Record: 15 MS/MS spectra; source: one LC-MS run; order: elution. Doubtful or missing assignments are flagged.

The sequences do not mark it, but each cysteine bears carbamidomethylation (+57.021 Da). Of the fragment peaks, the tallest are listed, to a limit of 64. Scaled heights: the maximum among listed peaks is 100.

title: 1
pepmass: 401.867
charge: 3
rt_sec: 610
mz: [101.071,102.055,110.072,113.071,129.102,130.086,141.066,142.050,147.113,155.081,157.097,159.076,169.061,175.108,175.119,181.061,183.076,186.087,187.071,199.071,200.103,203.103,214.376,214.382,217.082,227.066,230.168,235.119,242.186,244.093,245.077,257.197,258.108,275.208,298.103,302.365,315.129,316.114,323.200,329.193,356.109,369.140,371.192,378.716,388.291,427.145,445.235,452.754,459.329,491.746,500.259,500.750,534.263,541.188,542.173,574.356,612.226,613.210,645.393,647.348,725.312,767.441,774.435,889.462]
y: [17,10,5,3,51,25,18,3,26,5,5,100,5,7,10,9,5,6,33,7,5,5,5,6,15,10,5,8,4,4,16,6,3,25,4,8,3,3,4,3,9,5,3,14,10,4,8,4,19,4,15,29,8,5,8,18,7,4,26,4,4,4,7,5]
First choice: DAQDEADAIKK (confident)
Intensity explained: 77%
Identified fragments: y1 = 147.113 | y2 = 275.208 | y3 = 388.291 | y4 = 459.329 | y4++ = 230.168 | y5 = 574.356 | y6 = 645.393 | y6++ = 323.200 | y7 = 774.435 | y8 = 889.462 | y8++ = 445.235 | b2 = 187.071 | b3 = 315.129 | y1-H2O = 129.102 | y1-NH3 = 130.086 | y2-H2O = 257.197 | y7-H2O++ = 378.716 | y9-H2O++ = 500.259 | y9-NH3++ = 500.750 | b2-H2O = 169.061 | b3-NH3 = 298.103 | b5-H2O = 541.188 | b5-NH3 = 542.173 | b6-H2O = 612.226 | b6-NH3 = 613.210 | a2 = 159.076 | int(AQ) = 200.103 | int(DE-CO) = 217.082 | int(DE-H2O) = 227.066 | int(IK) = 242.186 | int(QD) = 244.093 | int(DE) = 245.077 | int(ADA) = 258.108 | int(DEA) = 316.114 | int(ADAI) = 371.192 | immonium Q = 101.071 | immonium E = 102.055

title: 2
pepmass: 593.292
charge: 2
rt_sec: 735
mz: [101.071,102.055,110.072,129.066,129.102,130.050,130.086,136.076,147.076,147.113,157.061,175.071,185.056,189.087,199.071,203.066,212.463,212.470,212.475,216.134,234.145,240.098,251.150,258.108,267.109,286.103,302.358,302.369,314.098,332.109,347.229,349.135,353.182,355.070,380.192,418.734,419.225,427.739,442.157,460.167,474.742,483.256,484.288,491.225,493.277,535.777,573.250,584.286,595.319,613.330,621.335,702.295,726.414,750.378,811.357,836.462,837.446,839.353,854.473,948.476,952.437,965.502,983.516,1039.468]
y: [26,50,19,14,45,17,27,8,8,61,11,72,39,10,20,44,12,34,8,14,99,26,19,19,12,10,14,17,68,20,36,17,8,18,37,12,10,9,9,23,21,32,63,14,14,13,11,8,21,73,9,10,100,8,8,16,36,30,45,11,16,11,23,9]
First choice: DSEQLEHISK (confident)
Intensity explained: 82%
Identified fragments: y1 = 147.113 | y2 = 234.145 | y3 = 347.229 | y4 = 484.288 | y5 = 613.330 | y6 = 726.414 | y7 = 854.473 | y7++ = 427.739 | y8 = 983.516 | y9++ = 535.777 | b2 = 203.066 | b3 = 332.109 | b4 = 460.167 | b5 = 573.250 | b6 = 702.295 | b7 = 839.353 | b8 = 952.437 | b9 = 1039.468 | y1-H2O = 129.102 | y1-NH3 = 130.086 | y2-H2O = 216.134 | y5-H2O = 595.319 | y7-H2O = 836.462 | y7-NH3 = 837.446 | y7-H2O++ = 418.734 | y7-NH3++ = 419.225 | y8-H2O = 965.502 | y8-H2O++ = 483.256 | b2-H2O = 185.056 | b3-H2O = 314.098 | b4-H2O = 442.157 | a2 = 175.071 | a7 = 811.357 | precursor-H2O++ = 584.286 | int(EQ-H2O) = 240.098 | int(HI) = 251.150 | int(EQ) = 258.108 | int(EH) = 267.109 | int(LEH) = 380.192 | int(LEHI) = 493.277 | immonium Q = 101.071 | immonium E = 102.055 | immonium H = 110.072

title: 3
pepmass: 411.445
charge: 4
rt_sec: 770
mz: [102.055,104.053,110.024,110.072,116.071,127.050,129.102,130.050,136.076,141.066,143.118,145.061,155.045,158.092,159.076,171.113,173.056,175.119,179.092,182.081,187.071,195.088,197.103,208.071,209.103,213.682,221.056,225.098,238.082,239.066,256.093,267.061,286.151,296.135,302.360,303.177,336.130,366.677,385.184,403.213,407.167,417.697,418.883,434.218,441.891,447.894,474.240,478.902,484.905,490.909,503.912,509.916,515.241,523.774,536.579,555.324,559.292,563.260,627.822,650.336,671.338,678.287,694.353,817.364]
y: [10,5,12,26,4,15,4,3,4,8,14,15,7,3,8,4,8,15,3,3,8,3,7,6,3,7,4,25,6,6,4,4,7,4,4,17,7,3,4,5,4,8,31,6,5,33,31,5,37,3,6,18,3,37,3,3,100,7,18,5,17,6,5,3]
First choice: DGESHAVIRDEMQR (confident)
Intensity explained: 72%
From protein: Succinate dehydrogenase flavoprotein subunit (sdhA, A0AAN5KTJ4)
Identified fragments: y1 = 175.119 | y2 = 303.177 | y3 = 434.218 | y4 = 563.260 | y5 = 678.287 | y6++ = 417.697 | y7++ = 474.240 | y8++ = 523.774 | y9++ = 559.292 | y10++ = 627.822 | y10+++ = 418.883 | y11++ = 671.338 | y11+++ = 447.894 | y12+++ = 490.909 | y13+++ = 509.916 | b2 = 173.056 | y1-NH3 = 158.092 | y2-NH3 = 286.151 | y6-NH3 = 817.364 | b2-H2O = 155.045 | a2 = 145.061 | int(AV-CO) = 143.118 | int(GE-CO) = 159.076 | int(AV) = 171.113 | int(GE) = 187.071 | int(SH-CO) = 197.103 | int(HA) = 209.103 | int(SH) = 225.098 | int(SHA) = 296.135 | immonium E = 102.055 | immonium M = 104.053 | immonium H = 110.072

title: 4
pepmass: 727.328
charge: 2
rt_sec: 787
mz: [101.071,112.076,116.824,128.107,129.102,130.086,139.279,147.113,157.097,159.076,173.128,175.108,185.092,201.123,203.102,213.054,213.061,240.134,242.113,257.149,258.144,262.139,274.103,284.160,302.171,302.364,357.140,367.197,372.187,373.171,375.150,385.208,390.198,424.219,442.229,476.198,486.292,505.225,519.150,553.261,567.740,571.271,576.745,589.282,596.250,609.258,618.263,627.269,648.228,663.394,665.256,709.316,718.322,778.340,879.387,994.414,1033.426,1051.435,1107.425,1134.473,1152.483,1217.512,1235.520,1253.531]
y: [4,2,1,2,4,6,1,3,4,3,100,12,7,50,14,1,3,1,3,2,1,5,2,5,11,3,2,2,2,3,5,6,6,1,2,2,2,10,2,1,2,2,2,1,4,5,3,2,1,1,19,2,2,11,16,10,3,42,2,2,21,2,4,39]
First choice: TVTTGDTLCDQDK (confident)
Intensity explained: 89%
From protein: Elongation factor G (fusA, Q5ZYP6)
Identified fragments: y1 = 147.113 | y2 = 262.139 | y3 = 390.198 | y4 = 505.225 | y5 = 665.256 | y6 = 778.340 | y7 = 879.387 | y8 = 994.414 | y9 = 1051.435 | y10 = 1152.483 | y10++ = 576.745 | y11 = 1253.531 | y11++ = 627.269 | b2 = 201.123 | b3 = 302.171 | y1-H2O = 129.102 | y1-NH3 = 130.086 | y3-H2O = 372.187 | y3-NH3 = 373.171 | y5-NH3 = 648.228 | y9-H2O = 1033.426 | y10-H2O = 1134.473 | y10-H2O++ = 567.740 | y11-H2O = 1235.520 | y11-H2O++ = 618.263 | b3-H2O = 284.160 | b4-H2O = 385.208 | b5-H2O = 442.229 | a2 = 173.128 | precursor-H2O++ = 718.322 | int(TG) = 159.076 | int(TT-CO) = 175.108 | int(TT-H2O) = 185.092 | int(TT) = 203.102 | int(TGD) = 274.103 | int(TTGD) = 375.150 | int(CDQD) = 519.150 | immonium Q = 101.071

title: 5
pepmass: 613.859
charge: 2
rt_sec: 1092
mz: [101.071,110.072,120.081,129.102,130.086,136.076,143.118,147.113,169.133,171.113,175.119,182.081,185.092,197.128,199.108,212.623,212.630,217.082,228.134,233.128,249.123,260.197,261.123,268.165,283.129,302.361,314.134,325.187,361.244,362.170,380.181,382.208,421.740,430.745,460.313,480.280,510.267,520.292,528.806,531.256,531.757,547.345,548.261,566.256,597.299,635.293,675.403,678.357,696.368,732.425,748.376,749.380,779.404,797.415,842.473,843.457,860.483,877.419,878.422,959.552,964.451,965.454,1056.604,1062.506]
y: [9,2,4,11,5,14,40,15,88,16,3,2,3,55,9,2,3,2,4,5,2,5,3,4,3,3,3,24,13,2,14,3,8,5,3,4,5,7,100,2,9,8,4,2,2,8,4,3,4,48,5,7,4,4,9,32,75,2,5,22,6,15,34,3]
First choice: AVPVQGQSVTLK (confident)
Intensity explained: 80%
Identified fragments: y1 = 147.113 | y2 = 260.197 | y3 = 361.244 | y4 = 460.313 | y5 = 547.345 | y6 = 675.403 | y7 = 732.425 | y8 = 860.483 | y8++ = 430.745 | y9 = 959.552 | y9++ = 480.280 | y10 = 1056.604 | y10++ = 528.806 | b2 = 171.113 | b3 = 268.165 | y1-H2O = 129.102 | y1-NH3 = 130.086 | y8-H2O = 842.473 | y8-NH3 = 843.457 | y8-H2O++ = 421.740 | y10-NH3++ = 520.292 | a2 = 143.118 | int(VP-CO) = 169.133 | int(VP) = 197.128 | int(VQ) = 228.134 | int(PVQ) = 325.187 | int(PVQG) = 382.208 | int(PVQGQ) = 510.267 | int(PVQGQS) = 597.299 | immonium Q = 101.071

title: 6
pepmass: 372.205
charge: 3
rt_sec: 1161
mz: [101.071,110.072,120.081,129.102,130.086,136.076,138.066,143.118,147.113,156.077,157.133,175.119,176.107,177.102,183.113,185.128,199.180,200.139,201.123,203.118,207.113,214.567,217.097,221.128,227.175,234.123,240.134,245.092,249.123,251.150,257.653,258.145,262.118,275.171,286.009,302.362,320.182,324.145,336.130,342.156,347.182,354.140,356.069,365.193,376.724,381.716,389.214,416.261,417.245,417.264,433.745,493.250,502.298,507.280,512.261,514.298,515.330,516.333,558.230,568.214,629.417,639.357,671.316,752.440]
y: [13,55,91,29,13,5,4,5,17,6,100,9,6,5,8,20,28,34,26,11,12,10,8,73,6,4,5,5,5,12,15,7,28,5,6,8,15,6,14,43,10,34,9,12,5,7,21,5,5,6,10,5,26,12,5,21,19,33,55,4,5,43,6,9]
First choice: TFNIHLNQK (confident)
Intensity explained: 41%
Identified fragments: y1 = 147.113 | y2 = 275.171 | y3 = 389.214 | y4 = 502.298 | y5 = 639.357 | y5++ = 320.182 | y6 = 752.440 | y6++ = 376.724 | y7++ = 433.745 | y8++ = 507.280 | b2 = 249.123 | y1-H2O = 129.102 | y1-NH3 = 130.086 | y2-NH3 = 258.145 | a2 = 221.128 | int(NIH) = 365.193 | int(HLNQ) = 493.250 | int(FNIH) = 512.261 | immonium Q = 101.071 | immonium H = 110.072 | immonium F = 120.081

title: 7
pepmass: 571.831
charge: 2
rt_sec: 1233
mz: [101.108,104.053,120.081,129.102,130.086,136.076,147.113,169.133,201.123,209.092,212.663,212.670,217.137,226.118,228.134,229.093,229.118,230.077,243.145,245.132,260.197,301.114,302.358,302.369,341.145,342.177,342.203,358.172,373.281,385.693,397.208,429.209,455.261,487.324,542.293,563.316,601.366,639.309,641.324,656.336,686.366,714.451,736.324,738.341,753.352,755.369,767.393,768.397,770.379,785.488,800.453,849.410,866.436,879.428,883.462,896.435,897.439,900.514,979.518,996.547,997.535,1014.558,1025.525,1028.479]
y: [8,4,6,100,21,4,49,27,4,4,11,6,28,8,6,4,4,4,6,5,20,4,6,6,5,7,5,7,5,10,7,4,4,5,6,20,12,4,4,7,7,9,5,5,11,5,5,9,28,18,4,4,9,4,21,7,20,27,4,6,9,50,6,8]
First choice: KNDALNNLIK (confident)
Intensity explained: 70%
From protein: ATP synthase subunit delta (atpH, Q5ZR98)
Identified fragments: y1 = 147.113 | y2 = 260.197 | y3 = 373.281 | y4 = 487.324 | y5 = 601.366 | y6 = 714.451 | y7 = 785.488 | y8 = 900.514 | y9 = 1014.558 | b2 = 243.145 | b3 = 358.172 | b4 = 429.209 | b5 = 542.293 | b6 = 656.336 | b7 = 770.379 | b7++ = 385.693 | b8 = 883.462 | b9 = 996.547 | y1-H2O = 129.102 | y1-NH3 = 130.086 | y9-NH3 = 997.535 | b2-NH3 = 226.118 | b3-NH3 = 341.145 | b6-NH3 = 639.309 | b7-NH3 = 753.352 | b8-NH3 = 866.436 | b9-NH3 = 979.518 | a1 = 101.108 | precursor-NH3++ = 563.316 | int(LN) = 228.134 | int(NN) = 229.093 | int(ND) = 230.077 | int(NDA) = 301.114 | int(LNN) = 342.177 | int(LNNL) = 455.261

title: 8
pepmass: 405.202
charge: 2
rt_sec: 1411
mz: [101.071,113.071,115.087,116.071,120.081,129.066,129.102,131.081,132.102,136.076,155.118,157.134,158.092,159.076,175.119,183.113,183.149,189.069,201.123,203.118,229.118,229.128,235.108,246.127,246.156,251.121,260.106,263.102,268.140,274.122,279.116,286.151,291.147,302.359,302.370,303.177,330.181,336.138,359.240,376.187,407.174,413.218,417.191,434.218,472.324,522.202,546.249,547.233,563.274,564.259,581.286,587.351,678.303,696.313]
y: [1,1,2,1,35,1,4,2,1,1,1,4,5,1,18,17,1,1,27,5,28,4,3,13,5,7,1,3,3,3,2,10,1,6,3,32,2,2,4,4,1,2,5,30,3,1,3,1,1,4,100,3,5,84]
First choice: IDFMGAR (confident)
Intensity explained: 82%
From protein: Protein-export membrane protein SecF (secF, A0A2S6EXV4)
Identified fragments: y1 = 175.119 | y2 = 246.156 | y3 = 303.177 | y4 = 434.218 | y5 = 581.286 | y5++ = 291.147 | y6 = 696.313 | b2 = 229.118 | b3 = 376.187 | y1-NH3 = 158.092 | y2-NH3 = 229.128 | y3-NH3 = 286.151 | y4-NH3 = 417.191 | y6-H2O = 678.303 | a2 = 201.123 | int(GA-CO) = 101.071 | int(GA) = 129.066 | int(MG) = 189.069 | int(DF-CO) = 235.108 | int(FM-CO) = 251.121 | int(MGA) = 260.106 | int(DF) = 263.102 | int(FM) = 279.116 | int(FMG) = 336.138 | int(FMGA) = 407.174 | immonium F = 120.081

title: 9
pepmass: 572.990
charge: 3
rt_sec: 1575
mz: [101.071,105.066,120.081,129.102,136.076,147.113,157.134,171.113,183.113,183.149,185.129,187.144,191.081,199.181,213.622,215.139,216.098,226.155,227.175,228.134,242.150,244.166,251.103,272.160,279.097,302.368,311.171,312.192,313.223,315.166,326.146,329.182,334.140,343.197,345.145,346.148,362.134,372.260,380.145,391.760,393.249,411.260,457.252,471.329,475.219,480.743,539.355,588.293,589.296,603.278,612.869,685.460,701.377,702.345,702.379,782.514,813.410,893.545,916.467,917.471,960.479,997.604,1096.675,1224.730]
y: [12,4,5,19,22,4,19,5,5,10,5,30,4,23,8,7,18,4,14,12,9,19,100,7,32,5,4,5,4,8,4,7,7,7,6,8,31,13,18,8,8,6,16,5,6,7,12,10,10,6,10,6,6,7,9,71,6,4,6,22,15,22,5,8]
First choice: DYTIGAVSQPITVKPK (confident)
Intensity explained: 69%
From protein: Membrane protein insertase YidC (yidC, Q5ZR81)
Identified fragments: y1 = 147.113 | y2 = 244.166 | y3 = 372.260 | y4 = 471.329 | y6 = 685.460 | y7 = 782.514 | y7++ = 391.760 | y9 = 997.604 | y10 = 1096.675 | y12 = 1224.730 | y12++ = 612.869 | b2 = 279.097 | b3 = 380.145 | y1-H2O = 129.102 | y2-H2O = 226.155 | y8-NH3 = 893.545 | b3-H2O = 362.134 | b4-H2O = 475.219 | b6-H2O = 603.278 | b7-H2O = 702.345 | a2 = 251.103 | int(IG) = 171.113 | int(TI-CO) = 187.144 | int(TI) = 215.139 | int(SQ) = 216.098 | int(GAV) = 228.134 | int(IGA) = 242.150 | int(TIG) = 272.160 | int(PIT) = 312.192 | int(VSQ) = 315.166 | int(TIGA) = 343.197 | int(PITV) = 411.260 | int(PITVK) = 539.355 | immonium Q = 101.071 | immonium Y = 136.076

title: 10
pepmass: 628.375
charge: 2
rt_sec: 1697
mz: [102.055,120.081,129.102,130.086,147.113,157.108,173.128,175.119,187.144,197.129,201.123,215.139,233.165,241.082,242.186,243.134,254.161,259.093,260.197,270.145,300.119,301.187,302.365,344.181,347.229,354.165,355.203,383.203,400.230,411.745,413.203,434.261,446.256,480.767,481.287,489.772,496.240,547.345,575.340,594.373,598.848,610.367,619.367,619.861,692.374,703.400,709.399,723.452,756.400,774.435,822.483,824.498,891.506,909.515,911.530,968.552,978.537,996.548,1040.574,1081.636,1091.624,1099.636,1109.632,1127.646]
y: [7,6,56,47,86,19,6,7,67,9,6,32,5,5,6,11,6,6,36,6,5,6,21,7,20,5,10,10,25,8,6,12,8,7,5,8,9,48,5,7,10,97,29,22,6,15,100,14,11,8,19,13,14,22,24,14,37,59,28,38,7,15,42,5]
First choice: RPINLDLSSLK (confident)
Intensity explained: 61%
From protein: Succinate dehydrogenase cytochrome b556 subunit (sdhC, A0A129ATT2)
Identified fragments: y1 = 147.113 | y2 = 260.197 | y3 = 347.229 | y4 = 434.261 | y5 = 547.345 | y10 = 1099.636 | b2 = 254.161 | b4 = 481.287 | b5 = 594.373 | b6 = 709.399 | b6++ = 355.203 | b7 = 822.483 | b7++ = 411.745 | b8 = 909.515 | b9 = 996.548 | b10 = 1109.632 | y1-H2O = 129.102 | y1-NH3 = 130.086 | y2-H2O = 242.186 | b6-NH3 = 692.374 | b8-H2O = 891.506 | b8-H2O++ = 446.256 | b9-H2O = 978.537 | b9-H2O++ = 489.772 | b10-H2O = 1091.624 | a9 = 968.552 | a10 = 1081.636 | precursor-H2O++ = 619.367 | precursor-NH3++ = 619.861 | int(LS-CO) = 173.128 | int(LS) = 201.123

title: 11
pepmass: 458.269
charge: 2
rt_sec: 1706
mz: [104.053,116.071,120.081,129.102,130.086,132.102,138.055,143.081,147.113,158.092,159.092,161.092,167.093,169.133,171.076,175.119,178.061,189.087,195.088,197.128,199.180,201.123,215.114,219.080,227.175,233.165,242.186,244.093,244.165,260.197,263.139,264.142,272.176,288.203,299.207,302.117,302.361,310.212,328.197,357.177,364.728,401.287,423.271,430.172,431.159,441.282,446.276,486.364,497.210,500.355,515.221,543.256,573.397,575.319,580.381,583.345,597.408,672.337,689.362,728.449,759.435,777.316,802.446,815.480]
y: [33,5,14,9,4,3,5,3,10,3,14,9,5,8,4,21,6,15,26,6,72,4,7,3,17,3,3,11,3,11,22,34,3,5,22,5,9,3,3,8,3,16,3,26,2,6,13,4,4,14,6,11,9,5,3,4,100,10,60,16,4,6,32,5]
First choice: IINEWLK (confident)
Intensity explained: 37%
Identified fragments: y1 = 147.113 | y2 = 260.197 | y3 = 446.276 | y4 = 575.319 | y5 = 689.362 | y6 = 802.446 | b2 = 227.175 | y1-H2O = 129.102 | y1-NH3 = 130.086 | y2-H2O = 242.186 | y5-NH3 = 672.337 | a2 = 199.180 | int(INE) = 357.177 | int(NEW) = 430.172 | int(INEW) = 543.256 | immonium W = 159.092

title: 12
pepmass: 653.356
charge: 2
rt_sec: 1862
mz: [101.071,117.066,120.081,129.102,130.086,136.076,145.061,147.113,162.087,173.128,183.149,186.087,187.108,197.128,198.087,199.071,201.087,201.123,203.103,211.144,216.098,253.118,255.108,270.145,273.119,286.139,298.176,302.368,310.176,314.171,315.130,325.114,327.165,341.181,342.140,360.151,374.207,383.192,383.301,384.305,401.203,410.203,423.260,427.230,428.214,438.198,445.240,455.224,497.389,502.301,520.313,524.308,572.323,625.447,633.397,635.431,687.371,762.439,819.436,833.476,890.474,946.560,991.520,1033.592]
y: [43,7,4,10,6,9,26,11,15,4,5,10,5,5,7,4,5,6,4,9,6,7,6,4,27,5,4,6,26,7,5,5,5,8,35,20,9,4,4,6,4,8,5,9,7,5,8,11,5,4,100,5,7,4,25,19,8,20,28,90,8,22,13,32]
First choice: SGQSIAELPLYK (tentative); alternatively SGQSIAEIPLYK (doubtful)
These differ only by I and L, which have the same mass.
Identified fragments for the leading candidate: y1 = 147.113 | y2 = 310.176 | y3 = 423.260 | y4 = 520.313 | y5 = 633.397 | y6 = 762.439 | y7 = 833.476 | y8 = 946.560 | y9 = 1033.592 | b2 = 145.061 | b3 = 273.119 | b4 = 360.151 | y1-H2O = 129.102 | y1-NH3 = 130.086 | y4-H2O = 502.301 | y10-H2O++ = 572.323 | b3-H2O = 255.108 | b4-H2O = 342.140 | b5-H2O = 455.224 | a2 = 117.066 | int(SI-CO) = 173.128 | int(LP-CO) = 183.149 | int(GQ) = 186.087 | int(QS-H2O) = 198.087 | int(AE) = 201.087 | int(SI) = 201.123 | int(LP) = 211.144 | int(QS) = 216.098 | int(IAE) = 314.171 | int(PLY) = 374.207 | int(SIAE) = 401.203 | immonium Q = 101.071 | immonium Y = 136.076

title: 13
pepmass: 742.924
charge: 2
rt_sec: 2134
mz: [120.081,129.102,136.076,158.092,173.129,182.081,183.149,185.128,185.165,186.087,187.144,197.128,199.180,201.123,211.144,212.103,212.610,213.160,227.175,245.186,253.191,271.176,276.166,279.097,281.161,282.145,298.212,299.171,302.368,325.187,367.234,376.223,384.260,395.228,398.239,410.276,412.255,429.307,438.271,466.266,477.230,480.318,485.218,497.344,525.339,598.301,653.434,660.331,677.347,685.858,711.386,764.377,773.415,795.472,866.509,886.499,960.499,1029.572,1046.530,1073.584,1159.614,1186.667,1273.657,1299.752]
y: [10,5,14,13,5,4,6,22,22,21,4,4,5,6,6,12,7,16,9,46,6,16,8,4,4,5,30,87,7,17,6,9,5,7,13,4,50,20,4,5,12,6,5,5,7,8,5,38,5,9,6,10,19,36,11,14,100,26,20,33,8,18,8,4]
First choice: NALLLPVSSISENK (confident)
Intensity explained: 52%
Identified fragments: y4 = 477.230 | y6 = 677.347 | y7 = 764.377 | y9 = 960.499 | y10 = 1073.584 | y11 = 1186.667 | y12 = 1299.752 | b2 = 186.087 | b3 = 299.171 | b4 = 412.255 | b5 = 525.339 | y1-H2O = 129.102 | b3-H2O = 281.161 | b3-NH3 = 282.145 | b4-NH3 = 395.228 | a2 = 158.092 | a3 = 271.176 | a4 = 384.260 | a5 = 497.344 | int(SI-CO) = 173.129 | int(LP-CO) = 183.149 | int(AL) = 185.128 | int(PV) = 197.128 | int(LL-CO) = 199.180 | int(SI) = 201.123 | int(LP) = 211.144 | int(LL) = 227.175 | int(ALL) = 298.212

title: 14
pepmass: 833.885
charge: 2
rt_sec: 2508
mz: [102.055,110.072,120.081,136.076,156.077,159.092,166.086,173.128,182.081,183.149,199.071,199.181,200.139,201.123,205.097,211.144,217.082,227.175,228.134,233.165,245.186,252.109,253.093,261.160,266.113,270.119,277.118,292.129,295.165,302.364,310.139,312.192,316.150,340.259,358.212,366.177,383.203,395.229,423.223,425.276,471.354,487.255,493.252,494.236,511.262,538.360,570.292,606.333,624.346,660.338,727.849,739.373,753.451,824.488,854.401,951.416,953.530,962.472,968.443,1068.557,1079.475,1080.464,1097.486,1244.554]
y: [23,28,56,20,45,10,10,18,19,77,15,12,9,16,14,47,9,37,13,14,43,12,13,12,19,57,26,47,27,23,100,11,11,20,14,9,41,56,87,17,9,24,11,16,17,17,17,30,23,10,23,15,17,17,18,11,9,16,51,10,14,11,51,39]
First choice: [Gln->pyro-Glu]-QTPLFENDDLQINH (fairly confident)
Intensity explained: 71%
Identified fragments: y1 = 156.077 | y2 = 270.119 | y3 = 383.203 | y4 = 511.262 | y5 = 624.346 | y6 = 739.373 | y7 = 854.401 | y8 = 968.443 | y9 = 1097.486 | y10 = 1244.554 | y12++ = 727.849 | b3 = 310.139 | b4 = 423.223 | b5 = 570.292 | y2-H2O = 252.109 | y2-NH3 = 253.093 | y3-NH3 = 366.177 | y4-H2O = 493.252 | y4-NH3 = 494.236 | y8-NH3 = 951.416 | y9-H2O = 1079.475 | y9-NH3 = 1080.464 | b3-H2O = 292.129 | a4 = 395.229 | int(PL-CO) = 183.149 | int(IN-CO) = 200.139 | int(PL) = 211.144 | int(IN) = 228.134 | int(LF-CO) = 233.165 | int(LF) = 261.160 | int(FE) = 277.118 | int(TPL) = 312.192 | int(PLF) = 358.212 | int(PLFE) = 487.255 | immonium E = 102.055 | immonium H = 110.072 | immonium F = 120.081

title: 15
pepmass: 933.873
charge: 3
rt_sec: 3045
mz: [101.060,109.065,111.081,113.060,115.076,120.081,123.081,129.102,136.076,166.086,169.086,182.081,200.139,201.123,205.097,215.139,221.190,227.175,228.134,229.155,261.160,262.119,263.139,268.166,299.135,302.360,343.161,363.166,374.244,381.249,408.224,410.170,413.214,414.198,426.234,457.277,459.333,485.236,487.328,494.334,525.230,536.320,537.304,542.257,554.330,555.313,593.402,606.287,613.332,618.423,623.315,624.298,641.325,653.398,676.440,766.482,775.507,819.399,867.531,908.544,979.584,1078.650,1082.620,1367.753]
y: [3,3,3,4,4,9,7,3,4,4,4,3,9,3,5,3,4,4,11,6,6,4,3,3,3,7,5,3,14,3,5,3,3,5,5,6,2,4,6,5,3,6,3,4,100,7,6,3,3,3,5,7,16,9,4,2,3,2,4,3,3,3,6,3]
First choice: NLNAAGVPVALLVTVDAVSQTIVPPNVK (fairly confident)
Intensity explained: 50%
Identified fragments: y4 = 457.277 | y5 = 554.330 | y6 = 653.398 | y7 = 766.482 | y8 = 867.531 | y10 = 1082.620 | y13 = 1367.753 | b2 = 228.134 | b4 = 413.214 | y1-H2O = 129.102 | y2-NH3 = 229.155 | y5-NH3 = 537.304 | b7-NH3 = 623.315 | a2 = 200.139 | int(VT) = 201.123 | int(TI) = 215.139 | int(LL) = 227.175 | int(PVA) = 268.166 | int(PVAL) = 381.249 | int(VPPN) = 408.224 | int(PVALL) = 494.334 | int(PVALLV) = 593.402

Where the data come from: Taxon: Legionella pneumophila. Digestion protease: trypsin. Data were collected with HCD fragmentation on Q Exactive.